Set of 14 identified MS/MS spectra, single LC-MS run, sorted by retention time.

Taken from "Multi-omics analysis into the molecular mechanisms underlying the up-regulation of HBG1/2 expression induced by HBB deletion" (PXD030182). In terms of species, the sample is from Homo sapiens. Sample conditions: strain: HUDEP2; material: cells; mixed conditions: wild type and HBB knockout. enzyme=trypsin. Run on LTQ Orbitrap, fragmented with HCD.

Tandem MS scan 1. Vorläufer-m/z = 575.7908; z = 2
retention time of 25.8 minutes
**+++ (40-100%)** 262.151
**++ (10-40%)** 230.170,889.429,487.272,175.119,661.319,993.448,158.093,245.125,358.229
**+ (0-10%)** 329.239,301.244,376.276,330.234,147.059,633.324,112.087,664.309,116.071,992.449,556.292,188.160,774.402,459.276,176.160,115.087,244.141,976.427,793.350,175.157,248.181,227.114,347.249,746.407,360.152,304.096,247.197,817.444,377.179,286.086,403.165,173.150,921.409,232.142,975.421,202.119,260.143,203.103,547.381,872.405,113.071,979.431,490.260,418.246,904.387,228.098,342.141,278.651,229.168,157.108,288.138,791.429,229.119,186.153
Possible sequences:
#1 [+229.1629]-QEC[+71.0371]LDSR: high
Peaks accounted for:
- immonium R-NH3, 112.087
- y1-H2O, 157.108
- y1-NH3, 158.093
- y1, 175.119
- LD internal, 229.119
- whole tag, 230.170
- y2-H2O, 244.141
- y2-NH3, 245.125
- C[+71.0371]L-CO internal, 260.143
- y2, 262.151
- EC[+71.0371]-H2O internal, 286.086
- C[+71.0371]L internal, 288.138
- EC[+71.0371] internal, 304.096
- a1, 330.234
- b1, 358.229
- y3-NH3, 360.152
- y3, 377.179
- C[+71.0371]LD internal, 403.165
- a2, 459.276
- b2, 487.272
- y4, 490.260
- a3, 633.324
- b3, 661.319
- y5, 664.309
- a4, 746.407
- b4, 774.402
- y6, 793.350
- b5-NH3, 872.405
- b5, 889.429

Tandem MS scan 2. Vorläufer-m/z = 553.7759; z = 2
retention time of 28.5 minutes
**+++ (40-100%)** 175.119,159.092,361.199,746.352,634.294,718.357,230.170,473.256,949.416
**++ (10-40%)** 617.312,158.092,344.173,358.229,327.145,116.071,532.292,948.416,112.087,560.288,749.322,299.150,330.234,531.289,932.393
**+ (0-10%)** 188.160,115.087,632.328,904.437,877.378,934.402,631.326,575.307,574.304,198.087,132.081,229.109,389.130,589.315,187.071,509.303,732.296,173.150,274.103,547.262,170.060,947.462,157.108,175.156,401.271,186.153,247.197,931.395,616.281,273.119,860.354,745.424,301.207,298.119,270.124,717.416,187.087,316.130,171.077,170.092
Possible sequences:
#1 (+229.16)-QDSGEWR: very high
Peaks accounted for:
- immonium R-NH3, 112.087
- y1-H2O, 157.108
- y1-NH3, 158.092
- immonium W, 159.092
- y1, 175.119
- GE internal, 187.071
- whole tag, 230.170
- SGE internal, 274.103
- EW-H2O internal, 298.119
- EW internal, 316.130
- a1, 330.234
- y2-NH3, 344.173
- b1, 358.229
- y2, 361.199
- DSGE internal, 389.130
- b2, 473.256
- a3, 532.292
- y4, 547.262
- b3, 560.288
- a4, 589.315
- y5-H2O, 616.281
- b4, 617.312
- y5, 634.294
- a5, 718.357
- y6-NH3, 732.296
- b5, 746.352
- y6, 749.322

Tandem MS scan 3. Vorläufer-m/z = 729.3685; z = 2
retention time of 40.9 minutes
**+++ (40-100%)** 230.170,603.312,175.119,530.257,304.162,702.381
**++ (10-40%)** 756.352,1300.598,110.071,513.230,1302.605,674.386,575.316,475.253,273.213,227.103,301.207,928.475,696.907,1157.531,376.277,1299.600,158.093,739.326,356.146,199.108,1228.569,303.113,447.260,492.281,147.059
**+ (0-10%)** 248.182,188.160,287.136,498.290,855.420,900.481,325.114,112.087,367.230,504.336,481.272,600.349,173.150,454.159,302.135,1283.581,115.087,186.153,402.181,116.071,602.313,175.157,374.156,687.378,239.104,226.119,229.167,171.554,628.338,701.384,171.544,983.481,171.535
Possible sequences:
#1 [+229.1629]-AC[+71.0371]QVPEPEER: high
Peaks accounted for:
- immonium R-NH3, 112.087
- y1-NH3, 158.093
- y1, 175.119
- PE-CO internal, 199.108
- PE internal, 227.103
- whole tag, 230.170
- a1, 273.213
- y2-NH3, 287.136
- b1, 301.207
- C[+71.0371]Q internal, 303.113
- y2, 304.162
- EPE internal, 356.146
- C[+71.0371]QV internal, 402.181
- a2, 447.260
- b2, 475.253
- y4-NH3, 513.230
- y4, 530.257
- a3, 575.316
- b3, 603.312
- a4, 674.386
- b4, 702.381
- y6-NH3, 739.326
- y6, 756.352
- y7, 855.420
- a6, 900.481
- b6, 928.475
- y8, 983.481
- y9, 1157.531

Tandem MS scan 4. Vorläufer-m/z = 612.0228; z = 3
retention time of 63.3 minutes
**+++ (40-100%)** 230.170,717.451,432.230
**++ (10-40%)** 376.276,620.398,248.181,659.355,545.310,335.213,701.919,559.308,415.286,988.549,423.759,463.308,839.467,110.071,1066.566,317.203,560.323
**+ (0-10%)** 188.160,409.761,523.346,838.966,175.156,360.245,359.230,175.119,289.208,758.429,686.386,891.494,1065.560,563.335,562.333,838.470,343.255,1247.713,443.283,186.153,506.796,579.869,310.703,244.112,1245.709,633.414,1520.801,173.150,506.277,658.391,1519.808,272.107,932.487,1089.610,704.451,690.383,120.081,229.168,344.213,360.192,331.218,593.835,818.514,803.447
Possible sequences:
#1 [+229.1629]-SDGK[+229.1629]PC[+71.0371]PPFK[+229.1629]: high
Peaks accounted for:
- immonium F, 120.081
- whole tag, 230.170
- PC[+71.0371]-CO internal, 244.112
- PC[+71.0371] internal, 272.107
- a1, 289.208
- y3^2, 310.703
- b1, 317.203
- y4^2, 359.230
- y1, 376.276
- GK[+229.1629] internal, 415.286
- b4^2, 423.759
- b2, 432.230
- y2, 523.346
- b6^2, 559.308
- y3, 620.398
- GK[+229.1629]PC[+71.0371] internal, 686.386
- y8^2, 701.919
- y4, 717.451
- y5, 891.494
- y6, 988.549

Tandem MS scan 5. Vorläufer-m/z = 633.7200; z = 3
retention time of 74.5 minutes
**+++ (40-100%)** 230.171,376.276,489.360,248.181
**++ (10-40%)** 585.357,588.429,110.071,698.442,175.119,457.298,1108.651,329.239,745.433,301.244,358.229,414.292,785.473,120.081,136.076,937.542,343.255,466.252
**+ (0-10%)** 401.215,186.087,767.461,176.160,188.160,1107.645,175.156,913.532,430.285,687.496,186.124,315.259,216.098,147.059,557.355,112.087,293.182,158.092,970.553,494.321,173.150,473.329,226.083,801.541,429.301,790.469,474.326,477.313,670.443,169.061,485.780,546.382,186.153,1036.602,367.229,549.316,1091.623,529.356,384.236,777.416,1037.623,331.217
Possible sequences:
#1 (+229.16)-QVQLSQGQNVVIK(+229.16): very high
Peaks accounted for:
- whole tag, 230.171
- b1, 358.229
- y1, 376.276
- a2, 429.301
- b2, 457.298
- y2, 489.360
- b3, 585.357
- y3, 588.429
- a4, 670.443
- y4, 687.496
- b4, 698.442
- b5-H2O, 767.461
- b5, 785.473
- y5, 801.541
- b6, 913.532
- b7, 970.553

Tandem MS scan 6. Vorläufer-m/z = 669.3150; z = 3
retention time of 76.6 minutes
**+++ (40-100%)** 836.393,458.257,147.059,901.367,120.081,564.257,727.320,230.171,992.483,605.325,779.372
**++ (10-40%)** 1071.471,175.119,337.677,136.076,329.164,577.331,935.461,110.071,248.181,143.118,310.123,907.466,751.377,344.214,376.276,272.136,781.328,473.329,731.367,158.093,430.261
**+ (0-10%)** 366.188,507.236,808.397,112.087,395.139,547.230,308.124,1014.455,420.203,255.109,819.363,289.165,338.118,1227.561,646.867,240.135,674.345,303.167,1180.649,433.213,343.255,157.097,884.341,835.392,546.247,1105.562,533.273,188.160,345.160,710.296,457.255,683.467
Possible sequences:
#1 [+229.1629]-NNFC[+71.0371]GVGIC[+71.0371]YGSMNR: high
Peaks accounted for:
- immonium R-NH3, 112.087
- immonium F, 120.081
- immonium Y, 136.076
- GV internal, 157.097
- y1-NH3, 158.093
- y1, 175.119
- whole tag, 230.171
- y2-NH3, 272.136
- y2, 289.165
- YGS internal, 308.124
- C[+71.0371]Y-CO internal, 310.123
- C[+71.0371]Y internal, 338.118
- b1, 344.214
- GIC[+71.0371] internal, 345.160
- C[+71.0371]YG internal, 395.139
- y3, 420.203
- a2, 430.261
- b2, 458.257
- y4, 507.236
- y5-H2O, 546.247
- y5-NH3, 547.230
- y5, 564.257
- a3, 577.331
- b3, 605.325
- y6-NH3, 710.296
- y6, 727.320
- a4, 751.377
- b4, 779.372
- a5, 808.397
- b5-NH3, 819.363
- b5, 836.393
- y7-NH3, 884.341
- y7, 901.367
- a6, 907.466
- b6, 935.461
- b7, 992.483
- y8, 1014.455
- y9, 1071.471
- b8, 1105.562
- y11, 1227.561

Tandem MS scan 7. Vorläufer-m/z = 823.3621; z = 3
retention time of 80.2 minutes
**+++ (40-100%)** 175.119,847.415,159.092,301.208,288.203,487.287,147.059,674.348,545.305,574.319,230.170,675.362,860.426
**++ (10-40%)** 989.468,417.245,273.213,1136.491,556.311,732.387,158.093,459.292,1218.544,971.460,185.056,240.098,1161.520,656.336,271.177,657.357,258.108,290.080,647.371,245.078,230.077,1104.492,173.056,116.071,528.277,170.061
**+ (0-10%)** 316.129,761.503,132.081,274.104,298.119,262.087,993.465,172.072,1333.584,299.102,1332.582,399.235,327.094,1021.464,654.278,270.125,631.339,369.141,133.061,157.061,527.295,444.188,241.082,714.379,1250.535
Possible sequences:
#1 [+229.1629]-AWSTGDC[+71.0371]DNGGDEWEQEIR: high
Peaks accounted for:
- y1-NH3, 158.093
- immonium W, 159.092
- NG internal, 172.072
- GD internal, 173.056
- y1, 175.119
- DN internal, 230.077
- whole tag, 230.170
- EQ-H2O internal, 240.098
- DE internal, 245.078
- EQ internal, 258.108
- DC[+71.0371]-CO internal, 262.087
- y2-NH3, 271.177
- a1, 273.213
- TGD internal, 274.104
- y2, 288.203
- DC[+71.0371] internal, 290.080
- EW-H2O internal, 298.119
- b1, 301.208
- EW internal, 316.129
- y3-H2O, 399.235
- y3, 417.245
- WEQ internal, 444.188
- a2, 459.292
- b2, 487.287
- y4-H2O, 527.295
- y4-NH3, 528.277
- y4, 545.305
- b3-H2O, 556.311
- b3, 574.319
- a4, 647.371
- y5-H2O, 656.336
- b4-H2O, 657.357
- y5, 674.348
- b4, 675.362
- b5-H2O, 714.379
- b5, 732.387
- b6, 847.415
- y6, 860.426
- y7-H2O, 971.460
- y7, 989.468
- a7, 993.465
- b7, 1021.464
- y8, 1104.492
- b8, 1136.491
- y9, 1161.520
- y10, 1218.544
- b9, 1250.535
- y11, 1332.582
- y11 iso1, 1333.584

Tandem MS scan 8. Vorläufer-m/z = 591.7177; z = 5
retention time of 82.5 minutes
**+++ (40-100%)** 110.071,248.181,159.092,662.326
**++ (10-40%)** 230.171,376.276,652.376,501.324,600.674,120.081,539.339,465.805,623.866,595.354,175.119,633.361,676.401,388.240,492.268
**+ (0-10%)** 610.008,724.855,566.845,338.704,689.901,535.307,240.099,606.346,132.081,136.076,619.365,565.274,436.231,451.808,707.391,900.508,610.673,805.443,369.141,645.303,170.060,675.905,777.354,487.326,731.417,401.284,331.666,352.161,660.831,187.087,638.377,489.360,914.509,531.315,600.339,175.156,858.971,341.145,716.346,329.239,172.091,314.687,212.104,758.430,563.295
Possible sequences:
#1 (+229.16)-K(+229.16)LTEAMGGGWQQEQFEHYK(+229.16): very high
Peaks accounted for:
- immonium H, 110.071
- immonium F, 120.081
- immonium Y, 136.076
- immonium W, 159.092
- whole tag, 230.171
- y3^2, 338.704
- y1, 376.276
- b3^2, 401.284
- b4^2, 465.805
- b5^2, 501.324
- y2, 539.339
- b6^2, 566.845
- b7^2, 595.354
- b8^2, 623.866
- b9^2, 652.376
- y8-NH3^2, 660.831
- y3, 676.401
- y9-NH3^2, 724.855
- y4, 805.443

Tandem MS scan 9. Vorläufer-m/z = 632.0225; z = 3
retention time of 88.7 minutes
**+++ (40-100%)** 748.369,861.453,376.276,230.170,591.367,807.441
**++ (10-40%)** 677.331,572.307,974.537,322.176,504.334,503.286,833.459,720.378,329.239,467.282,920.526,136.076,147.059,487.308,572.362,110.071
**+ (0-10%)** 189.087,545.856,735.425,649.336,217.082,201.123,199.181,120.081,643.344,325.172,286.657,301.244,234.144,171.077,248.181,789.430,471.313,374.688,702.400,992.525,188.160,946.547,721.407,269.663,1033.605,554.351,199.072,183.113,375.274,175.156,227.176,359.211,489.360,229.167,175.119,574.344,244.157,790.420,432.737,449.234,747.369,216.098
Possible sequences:
#1 [+229.1629]-VC[+71.0371]C[+71.0371]ALLISESQK[+229.1629]: high
Peaks accounted for:
- IS-H2O internal, 183.113
- SE-CO internal, 189.087
- SE-H2O internal, 199.072
- LL-CO internal, 199.181
- IS internal, 201.123
- SQ internal, 216.098
- SE internal, 217.082
- LL internal, 227.176
- whole tag, 230.170
- y2-NH3^2, 244.157
- a1, 301.244
- b1, 329.239
- y1, 376.276
- y2-NH3, 487.308
- b2, 503.286
- y2, 504.334
- y3-NH3, 574.344
- y3, 591.367
- a3, 649.336
- b3, 677.331
- y4-H2O, 702.400
- a4, 720.378
- b4, 748.369
- y5-H2O, 789.430
- y5-NH3, 790.420
- y5, 807.441
- a5, 833.459
- b5, 861.453
- y6, 920.526
- a6, 946.547
- b6, 974.537
- y7, 1033.605

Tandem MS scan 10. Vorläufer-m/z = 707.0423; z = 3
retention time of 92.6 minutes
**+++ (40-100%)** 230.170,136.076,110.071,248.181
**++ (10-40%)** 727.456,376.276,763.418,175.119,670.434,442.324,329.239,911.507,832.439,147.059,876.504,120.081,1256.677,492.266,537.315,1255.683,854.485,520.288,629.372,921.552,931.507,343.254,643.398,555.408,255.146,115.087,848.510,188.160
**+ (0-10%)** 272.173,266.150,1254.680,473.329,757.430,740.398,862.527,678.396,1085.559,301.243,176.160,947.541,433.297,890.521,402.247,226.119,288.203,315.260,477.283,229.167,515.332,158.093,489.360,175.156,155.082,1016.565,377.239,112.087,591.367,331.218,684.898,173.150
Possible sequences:
#1 [+229.1629]-VILDGYGSC[+71.0371]GPQNLNLR: high
Peaks accounted for:
- immonium R-NH3, 112.087
- immonium Y, 136.076
- y1-NH3, 158.093
- y1, 175.119
- whole tag, 230.170
- y2, 288.203
- a1, 301.243
- b1, 329.239
- y3, 402.247
- b2, 442.324
- y4, 515.332
- b3, 555.408
- y5, 629.372
- b4, 670.434
- b5, 727.456
- y6-NH3, 740.398
- y6, 757.430
- y7, 854.485
- a6, 862.527
- b6, 890.521
- y8, 911.507
- b7, 947.541
- b8-H2O, 1016.565
- y9, 1085.559

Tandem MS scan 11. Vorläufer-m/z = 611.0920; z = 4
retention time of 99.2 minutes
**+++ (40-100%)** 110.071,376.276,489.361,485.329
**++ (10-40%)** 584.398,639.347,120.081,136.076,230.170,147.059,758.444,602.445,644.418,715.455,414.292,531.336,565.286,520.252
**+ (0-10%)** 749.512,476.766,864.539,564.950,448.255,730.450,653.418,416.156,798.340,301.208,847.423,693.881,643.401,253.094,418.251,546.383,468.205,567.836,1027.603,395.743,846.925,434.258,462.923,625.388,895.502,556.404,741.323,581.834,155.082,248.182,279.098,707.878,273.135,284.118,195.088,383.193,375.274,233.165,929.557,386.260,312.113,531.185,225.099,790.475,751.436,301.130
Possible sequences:
#1 [+229.1629]-ALAVC[+71.0371]HGPLDHYDFLIK[+229.1629]: high
Peaks accounted for:
- immonium H, 110.071
- immonium F, 120.081
- immonium Y, 136.076
- GP internal, 155.082
- HG internal, 195.088
- DH-CO internal, 225.099
- whole tag, 230.170
- DH internal, 253.094
- HY-CO internal, 273.135
- YD internal, 279.098
- C[+71.0371]H-CO internal, 284.118
- HY internal, 301.130
- b1, 301.208
- C[+71.0371]H internal, 312.113
- y1, 376.276
- GPLD internal, 383.193
- b2, 414.292
- DHY internal, 416.156
- b6^2, 448.255
- VC[+71.0371]HG internal, 468.205
- b7^2, 476.766
- b3, 485.329
- y2, 489.361
- DHYD internal, 531.185
- a4, 556.404
- b13^3, 564.950
- b13^3 iso1, 565.286
- b9^2, 581.834
- b4, 584.398
- y3, 602.445
- b10^2, 639.347
- b11^2, 707.878
- a5, 730.450
- PLDHYD internal, 741.323
- y4, 749.512
- b5, 758.444
- b13^2, 846.925
- b13^2 iso1, 847.423
- y5, 864.539
- b6, 895.502
- y6, 1027.603

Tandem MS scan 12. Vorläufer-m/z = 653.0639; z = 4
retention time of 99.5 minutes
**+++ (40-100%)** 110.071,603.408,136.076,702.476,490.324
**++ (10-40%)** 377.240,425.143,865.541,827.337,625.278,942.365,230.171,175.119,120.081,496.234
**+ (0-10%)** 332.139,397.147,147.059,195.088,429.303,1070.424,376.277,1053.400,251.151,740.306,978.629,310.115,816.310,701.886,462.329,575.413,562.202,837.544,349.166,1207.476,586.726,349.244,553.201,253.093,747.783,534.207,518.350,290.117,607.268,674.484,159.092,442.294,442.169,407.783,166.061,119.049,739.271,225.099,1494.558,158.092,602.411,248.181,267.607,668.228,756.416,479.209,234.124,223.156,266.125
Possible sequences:
#1 [+229.1629]-FLLVYLHGDDHQDSDEFC[+71.0371]R: high
Peaks accounted for:
- immonium H, 110.071
- immonium F, 120.081
- immonium Y, 136.076
- y1-NH3, 158.092
- y1, 175.119
- HG internal, 195.088
- LH-CO internal, 223.156
- DH-CO internal, 225.099
- whole tag, 230.171
- LH internal, 251.151
- DH internal, 253.093
- HQ internal, 266.125
- HGD internal, 310.115
- y2-NH3, 332.139
- y2, 349.166
- a1, 349.244
- b1, 377.240
- HGDD internal, 425.143
- a2, 462.329
- y3-NH3, 479.209
- b2, 490.324
- y3, 496.234
- a3, 575.413
- b3, 603.408
- y4-H2O, 607.268
- y4, 625.278
- a4, 674.484
- b10^2, 701.886
- b4, 702.476
- y12-NH3^2, 739.271
- y5, 740.306
- y12^2, 747.783
- y13^2, 816.310
- y6, 827.337
- a5, 837.544
- b5, 865.541
- y7, 942.365
- b6, 978.629
- y8-NH3, 1053.400
- y8, 1070.424
- y9, 1207.476
- y12, 1494.558

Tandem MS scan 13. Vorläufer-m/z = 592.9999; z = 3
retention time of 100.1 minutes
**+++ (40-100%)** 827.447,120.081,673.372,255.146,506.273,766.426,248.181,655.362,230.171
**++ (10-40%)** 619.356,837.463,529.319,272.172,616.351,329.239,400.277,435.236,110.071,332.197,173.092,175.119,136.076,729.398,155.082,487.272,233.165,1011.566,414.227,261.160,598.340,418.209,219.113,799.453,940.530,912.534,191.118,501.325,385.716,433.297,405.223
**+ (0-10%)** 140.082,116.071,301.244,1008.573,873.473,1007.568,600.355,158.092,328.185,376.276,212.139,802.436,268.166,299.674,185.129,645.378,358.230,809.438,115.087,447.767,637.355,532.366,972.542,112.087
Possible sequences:
#1 (+229.16)-VAESGPGLAFIAYPR: very high
Peaks accounted for:
- immonium R-NH3, 112.087
- immonium F, 120.081
- immonium Y, 136.076
- GP internal, 155.082
- y1-NH3, 158.092
- y1, 175.119
- LA internal, 185.129
- AF-CO internal, 191.118
- AF internal, 219.113
- whole tag, 230.171
- FI-CO internal, 233.165
- y2-NH3, 255.146
- FI internal, 261.160
- PGL internal, 268.166
- y2, 272.172
- a1, 301.244
- b1, 329.239
- LAF internal, 332.197
- b2, 400.277
- y3-NH3, 418.209
- y3, 435.236
- a3, 501.325
- y4, 506.273
- b3, 529.319
- b4-H2O, 598.340
- b4, 616.351
- y5, 619.356
- a5, 645.378
- b5-H2O, 655.362
- b5, 673.372
- y6, 766.426
- a7, 799.453
- b7-H2O, 809.438
- b7, 827.447
- y7, 837.463
- a8, 912.534
- b8, 940.530
- y9, 1007.568
- y9 iso1, 1008.573
- b9, 1011.566

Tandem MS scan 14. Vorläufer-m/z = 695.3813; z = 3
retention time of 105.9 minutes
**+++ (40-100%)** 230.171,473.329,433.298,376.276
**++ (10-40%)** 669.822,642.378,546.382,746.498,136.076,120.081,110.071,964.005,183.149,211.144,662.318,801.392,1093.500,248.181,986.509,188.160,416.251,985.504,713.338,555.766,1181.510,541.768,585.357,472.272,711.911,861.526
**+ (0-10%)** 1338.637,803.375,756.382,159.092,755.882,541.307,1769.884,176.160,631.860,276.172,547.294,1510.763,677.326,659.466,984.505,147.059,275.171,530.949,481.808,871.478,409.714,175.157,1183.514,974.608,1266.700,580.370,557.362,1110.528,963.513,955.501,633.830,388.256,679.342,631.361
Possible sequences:
#1 (+229.16)-WMDRYEIDSLIGK(+229.16): very high
Peaks accounted for:
- immonium Y, 136.076
- immonium W, 159.092
- whole tag, 230.171
- y1, 376.276
- a1, 388.256
- b4^2, 409.714
- b1, 416.251
- y2, 433.298
- y3, 546.382
- b2, 547.294
- b6^2, 555.766
- y4, 659.466
- b3, 662.318
- b8^2, 669.822
- y10^2, 711.911
- b9^2, 713.338
- y5, 746.498
- b4-NH3, 801.392
- y6, 861.526
- y7, 974.608
- b6-NH3, 1093.500
- b6, 1110.528
- b8, 1338.637